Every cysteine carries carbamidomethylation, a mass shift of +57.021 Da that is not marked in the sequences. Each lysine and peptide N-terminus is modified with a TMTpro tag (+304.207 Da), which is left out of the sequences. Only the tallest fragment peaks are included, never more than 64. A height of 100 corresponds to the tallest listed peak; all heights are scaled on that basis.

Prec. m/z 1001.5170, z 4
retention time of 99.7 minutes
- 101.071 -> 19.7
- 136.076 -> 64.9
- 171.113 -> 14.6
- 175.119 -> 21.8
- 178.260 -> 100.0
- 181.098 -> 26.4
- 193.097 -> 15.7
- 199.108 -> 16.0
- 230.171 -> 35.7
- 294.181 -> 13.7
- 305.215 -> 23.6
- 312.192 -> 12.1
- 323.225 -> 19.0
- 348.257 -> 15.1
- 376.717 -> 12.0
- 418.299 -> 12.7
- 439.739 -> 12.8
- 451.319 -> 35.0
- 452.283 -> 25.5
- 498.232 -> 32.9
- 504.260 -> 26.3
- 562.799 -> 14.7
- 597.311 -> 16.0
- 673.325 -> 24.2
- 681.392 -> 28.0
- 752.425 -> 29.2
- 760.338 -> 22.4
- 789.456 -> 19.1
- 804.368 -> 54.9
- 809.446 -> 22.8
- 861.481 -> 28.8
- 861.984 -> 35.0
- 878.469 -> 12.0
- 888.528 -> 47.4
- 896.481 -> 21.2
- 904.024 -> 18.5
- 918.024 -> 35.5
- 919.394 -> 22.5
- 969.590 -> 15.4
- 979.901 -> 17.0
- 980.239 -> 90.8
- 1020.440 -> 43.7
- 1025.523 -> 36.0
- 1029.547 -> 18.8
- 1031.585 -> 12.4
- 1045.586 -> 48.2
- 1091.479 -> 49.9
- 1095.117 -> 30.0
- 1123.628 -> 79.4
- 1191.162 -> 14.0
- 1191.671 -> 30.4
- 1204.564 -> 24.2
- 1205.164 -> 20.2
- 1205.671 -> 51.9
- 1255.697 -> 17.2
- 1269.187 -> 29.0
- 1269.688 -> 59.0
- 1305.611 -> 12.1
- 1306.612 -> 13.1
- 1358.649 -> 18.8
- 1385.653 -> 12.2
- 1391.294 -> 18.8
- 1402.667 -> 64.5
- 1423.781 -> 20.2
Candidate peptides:
- FTQAGSEVSALLGRIPSAVGYQPTLATDM[Oxidation]GTMQER: low
- FTQAGSEVSALLGRIPSAVGYQPTLATDMGTM[Oxidation]QER: very low
The peaks do not settle the modification site.
Protein: ATP synthase F(1) complex catalytic subunit beta, mitochondrial (Atp5f1b, P56480); Position in protein: 311-345; Neutral mass: 4002.039 Da
Labelled peaks for the first candidate:
ion	m/z
b20 2+	1123.628
immonium Y	136.076
y13-CH4SO	1402.667
b22 2+ isotope	1269.688
y7-CH4SO	804.368
b21 2+ isotope	1205.671
y10-CH4SO	1091.479
b18 2+	1045.586
y9-CH4SO	1020.440
b7	1025.523
b15 2+	918.024
b14 2+ isotope	861.984
b19 2+	1095.117
b4	752.425
b22 2+	1269.187
b14 2+	861.481
b3	681.392
b1	452.283
y11-CH4SO	1204.564
intact tag	305.215
b5	809.446
y8-CH4SO	919.394
y1	175.119
b6	896.481
b21 2+	1205.164
immonium Q	101.071
PTL-H2O internal	294.181
y12-CH4SO isotope	1306.612
y12-CH4SO	1305.611
PTL internal	312.192
b6-H2O	878.469

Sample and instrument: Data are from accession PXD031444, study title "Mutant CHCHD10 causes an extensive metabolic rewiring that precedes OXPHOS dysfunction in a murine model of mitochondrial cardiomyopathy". The sample originates from Mus musculus. Protein cleavage by trypsin. Spectra from Orbitrap Fusion Lumos, fragmentation method HCD.